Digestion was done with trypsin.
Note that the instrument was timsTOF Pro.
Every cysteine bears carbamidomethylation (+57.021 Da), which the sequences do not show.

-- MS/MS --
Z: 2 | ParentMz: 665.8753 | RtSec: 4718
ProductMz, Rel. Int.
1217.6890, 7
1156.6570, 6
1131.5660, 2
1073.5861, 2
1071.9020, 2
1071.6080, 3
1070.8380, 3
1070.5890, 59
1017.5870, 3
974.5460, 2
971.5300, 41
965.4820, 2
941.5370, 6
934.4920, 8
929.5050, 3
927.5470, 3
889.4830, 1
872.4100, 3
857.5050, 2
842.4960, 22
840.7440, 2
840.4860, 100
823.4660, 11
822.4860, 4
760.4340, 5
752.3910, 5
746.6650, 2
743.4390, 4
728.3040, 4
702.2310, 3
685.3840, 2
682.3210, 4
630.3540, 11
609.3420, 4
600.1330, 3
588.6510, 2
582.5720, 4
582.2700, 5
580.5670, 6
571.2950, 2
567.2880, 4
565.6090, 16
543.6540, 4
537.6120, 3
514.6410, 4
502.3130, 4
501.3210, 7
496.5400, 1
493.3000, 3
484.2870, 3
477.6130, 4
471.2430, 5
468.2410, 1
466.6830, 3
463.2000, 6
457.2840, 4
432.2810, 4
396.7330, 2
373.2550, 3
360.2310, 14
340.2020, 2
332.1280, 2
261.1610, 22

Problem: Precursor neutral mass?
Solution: 1329.736 Da, the result of (m/z minus 1.00728) times 2.

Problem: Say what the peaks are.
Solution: 840.49 = y7 | 1070.59 = y9 | 971.53 = y8 | 261.16 = b2 | 360.23 = b3 | 630.35 = y5 | 823.47 = y7-NH3 | 1217.69 = y10 | 501.32 = y4 | 1156.66 = b10 | 822.49 = y7-H2O | 743.44 = y6 | 609.34 = y10++ | 484.29 = y4-NH3 | 373.26 = y3

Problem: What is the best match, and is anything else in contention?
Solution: IFVMPLEQVVR (secure)

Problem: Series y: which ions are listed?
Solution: y3, y4, y5, y6, y7, y8, y9 and y10.